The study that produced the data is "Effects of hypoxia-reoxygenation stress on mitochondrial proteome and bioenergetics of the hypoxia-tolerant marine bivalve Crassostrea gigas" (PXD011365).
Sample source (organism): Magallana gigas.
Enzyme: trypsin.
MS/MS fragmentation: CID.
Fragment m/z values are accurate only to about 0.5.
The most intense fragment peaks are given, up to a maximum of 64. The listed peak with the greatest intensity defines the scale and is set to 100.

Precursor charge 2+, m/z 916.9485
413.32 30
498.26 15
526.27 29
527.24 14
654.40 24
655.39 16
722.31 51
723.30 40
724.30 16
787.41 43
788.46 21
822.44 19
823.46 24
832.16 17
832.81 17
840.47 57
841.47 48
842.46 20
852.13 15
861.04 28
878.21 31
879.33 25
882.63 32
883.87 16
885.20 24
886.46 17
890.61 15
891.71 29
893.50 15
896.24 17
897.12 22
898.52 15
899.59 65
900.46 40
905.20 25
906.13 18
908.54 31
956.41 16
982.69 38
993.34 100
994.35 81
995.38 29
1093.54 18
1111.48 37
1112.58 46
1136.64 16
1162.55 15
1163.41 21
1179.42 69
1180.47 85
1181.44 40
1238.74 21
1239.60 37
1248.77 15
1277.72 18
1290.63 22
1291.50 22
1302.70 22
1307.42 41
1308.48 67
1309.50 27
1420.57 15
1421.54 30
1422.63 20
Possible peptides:
  GLEIIQWN(deam)GVGSNGMEK (prob. 80%)
Observed mass: 1831.882 Da
Fragment matches:
  413.32 b4
  498.26 a5
  526.27 b5
  654.40 b6 or y12(2+)
  722.31 y7
  822.44 b7-H2O
  823.46 b7-NH3
  832.16 y15(2+)
  840.47 b7
  878.21 y9
  993.34 y10
  994.35 y10 13C
  1093.54 b10-H2O
  1111.48 b10
  1179.42 y11
  1307.42 y12
  1420.57 y13